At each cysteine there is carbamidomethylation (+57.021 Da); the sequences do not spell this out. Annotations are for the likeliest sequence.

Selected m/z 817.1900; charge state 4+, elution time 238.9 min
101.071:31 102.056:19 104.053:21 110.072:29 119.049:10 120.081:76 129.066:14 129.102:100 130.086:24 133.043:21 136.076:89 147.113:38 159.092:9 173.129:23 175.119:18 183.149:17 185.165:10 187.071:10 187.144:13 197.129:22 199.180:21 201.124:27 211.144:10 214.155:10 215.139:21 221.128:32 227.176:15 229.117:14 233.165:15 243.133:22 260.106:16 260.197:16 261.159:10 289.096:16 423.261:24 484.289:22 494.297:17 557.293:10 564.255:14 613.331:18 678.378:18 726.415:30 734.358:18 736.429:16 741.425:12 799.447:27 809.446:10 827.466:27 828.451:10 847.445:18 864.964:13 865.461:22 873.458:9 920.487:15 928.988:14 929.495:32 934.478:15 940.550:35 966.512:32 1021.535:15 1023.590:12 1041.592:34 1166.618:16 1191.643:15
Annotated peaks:
147.113	y1
260.197	y2
423.261	y3
494.297	y4
736.429	y6
865.461	y7
966.512	y8
1166.618	y10
484.289	b4
613.331	b5
726.415	b6
827.466	b7
940.550	b8
1041.592	b9
678.378	b12 2+
799.447	b14 2+
864.964	b15 2+
928.988	b16 2+
129.102	y1-H2O
130.086	y1-NH3
847.445	y7-H2O
120.081	b2-NH3 2+
809.446	b7-H2O
1023.590	b9-H2O
920.487	b16-NH3 2+
1191.643	b21-H2O 2+
173.129	int SL-CO
187.071	int AD
187.144	int LT-CO
197.129	int LT-H2O
201.124	int SL
215.139	int LT
229.117	int LD
243.133	int EL
260.106	int MQ
101.071	imm(Q)
102.056	imm(E)
104.053	imm(M)
136.076	imm(Y)
929.495	b16 2+ iso1
Top candidate: RVLDELTLTKADLEMQIESLTEELAYLK picked at isotope +1, fairly high
Modifications: none
Elemental formula: C144H242N34O49S
Calculated mass: 3263.7211 Da
Explained intensity: 74%
From protein: Keratin, type I cytoskeletal 10 (KRT10, P13645)
Position in protein: 257-284
Protein's organism: Homo sapiens

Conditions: Organism(s): Homo sapiens. The sample: material: primary fibroblasts; treatment: interleukin 1-beta; extract: cytoplasmic fraction; method: Q Exactive, data-dependent, label-free. The proteins underwent trypsin digestion. These are HCD spectra.